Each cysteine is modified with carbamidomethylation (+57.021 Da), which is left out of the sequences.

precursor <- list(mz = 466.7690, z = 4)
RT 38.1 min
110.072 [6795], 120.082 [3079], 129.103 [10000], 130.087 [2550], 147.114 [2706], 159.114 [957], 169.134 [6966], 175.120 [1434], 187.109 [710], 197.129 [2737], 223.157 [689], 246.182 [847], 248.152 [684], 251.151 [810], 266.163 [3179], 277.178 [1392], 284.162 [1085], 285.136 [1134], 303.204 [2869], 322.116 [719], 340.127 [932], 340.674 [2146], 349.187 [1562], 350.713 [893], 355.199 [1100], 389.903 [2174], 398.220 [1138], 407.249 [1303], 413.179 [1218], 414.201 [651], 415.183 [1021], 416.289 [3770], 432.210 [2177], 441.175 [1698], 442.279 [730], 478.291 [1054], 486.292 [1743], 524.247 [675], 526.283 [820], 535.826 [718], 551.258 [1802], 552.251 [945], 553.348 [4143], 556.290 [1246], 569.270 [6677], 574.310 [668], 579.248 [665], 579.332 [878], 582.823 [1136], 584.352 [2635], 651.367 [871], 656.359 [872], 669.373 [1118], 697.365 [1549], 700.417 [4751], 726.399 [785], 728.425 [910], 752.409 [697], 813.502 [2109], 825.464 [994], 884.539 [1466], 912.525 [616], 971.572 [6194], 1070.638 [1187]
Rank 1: KTSDHKPVSALFHIGVK, 0.99
Mods: none
Precursor error: +5.5 ppm
Matched intensity: 88%
Protein: Inositol polyphosphate 5-phosphatase OCRL (OCRL, Q01968)
Assignments: 147.11 = y1, 246.18 = y2, 303.20 = y3, 416.29 = y4, 553.35 = y5, 277.18 = y5 2+, 700.42 = y6, 350.71 = y6 2+, 813.50 = y7, 884.54 = y8, 971.57 = y9, 486.29 = y9 2+, 1070.64 = y10, 535.83 = y10 2+, 584.35 = y11 2+, 389.90 = y11 3+, 478.29 = y13 3+, 432.21 = b4, 569.27 = b5, 285.14 = b5 2+, 697.37 = b6, 349.19 = b6 2+, 526.28 = b10 2+, 582.82 = b11 2+, 656.36 = b12 2+, 129.10 = y1-H2O, 130.09 = y1-NH3, 414.20 = b4-H2O, 415.18 = b4-NH3, 551.26 = b5-H2O, 340.67 = b6-NH3 2+, 574.31 = b11-NH3 2+, 669.37 = a6, 159.11 = int VS-CO, 169.13 = int PV-CO, 187.11 = int VS, 197.13 = int PV, 223.16 = int HI-CO, 251.15 = int HI, 266.16 = int HK, 284.16 = int PVS, 322.12 = int SDH-H2O, 340.13 = int SDH, 355.20 = int PVSA, 398.22 = int LFH, 441.18 = int TSDH, 110.07 = imm. H, 120.08 = imm. F

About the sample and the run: Material from Homo sapiens was analysed. How were the ions fragmented? By HCD.